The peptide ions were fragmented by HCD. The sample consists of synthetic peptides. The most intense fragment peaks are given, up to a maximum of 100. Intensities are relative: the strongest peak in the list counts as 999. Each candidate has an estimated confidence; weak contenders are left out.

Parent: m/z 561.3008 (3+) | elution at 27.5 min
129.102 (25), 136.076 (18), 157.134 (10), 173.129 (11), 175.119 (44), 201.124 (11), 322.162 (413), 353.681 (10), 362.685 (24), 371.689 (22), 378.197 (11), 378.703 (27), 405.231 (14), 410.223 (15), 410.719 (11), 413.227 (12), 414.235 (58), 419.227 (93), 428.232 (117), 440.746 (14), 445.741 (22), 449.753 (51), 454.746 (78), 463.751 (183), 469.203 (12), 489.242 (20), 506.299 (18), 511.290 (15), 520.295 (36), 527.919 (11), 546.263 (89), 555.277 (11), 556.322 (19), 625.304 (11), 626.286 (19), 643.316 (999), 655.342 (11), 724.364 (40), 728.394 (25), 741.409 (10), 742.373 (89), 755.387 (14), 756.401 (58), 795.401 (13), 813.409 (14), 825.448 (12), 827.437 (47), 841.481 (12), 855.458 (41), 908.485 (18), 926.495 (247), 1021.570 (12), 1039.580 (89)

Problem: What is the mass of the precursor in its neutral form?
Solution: (m/z − 1.00728) × 3 = 1680.881 Da.

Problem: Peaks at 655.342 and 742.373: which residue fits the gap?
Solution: Peak-to-peak difference 87.031; matches serine (S), residue mass 87.032.

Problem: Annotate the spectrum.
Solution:
int(SL-CO)	173.129
y1	175.119
int(SL)	201.124
y6^2+	322.162
b8-H2O^2+	362.685
b8^2+	371.689
y7^2+	378.703
b4	414.235
b9-H2O^2+	419.227
b9^2+	428.232
b10-H2O^2+	454.746
b10^2+	463.751
int(PGAQD)	469.203
y4	489.242
b11-H2O^2+	511.290
b11^2+	520.295
y5	546.263
y6-H2O	625.304
y6-NH3	626.286
y6	643.316
b7	655.342
b8-H2O	724.364
b8	742.373
y7	756.401
y8	827.437
b9	855.458
b10-H2O	908.485
b10	926.495
b11-H2O	1021.570
b11	1039.580

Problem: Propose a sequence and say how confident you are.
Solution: TPKSGPSSLAIPGAQDR [high, 99%]

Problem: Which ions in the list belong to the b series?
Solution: b4, b7, b8, b9, b10 and b11.

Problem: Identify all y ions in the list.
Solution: y1, y4, y5, y6, y7 and y8.

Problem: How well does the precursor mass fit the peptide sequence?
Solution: Calculated m/z 561.3004 implies an error of +0.6 ppm.

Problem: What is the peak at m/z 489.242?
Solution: At m/z 489.242 the ion is y4, which denotes the last 4 residues (AQDR), charge 1+.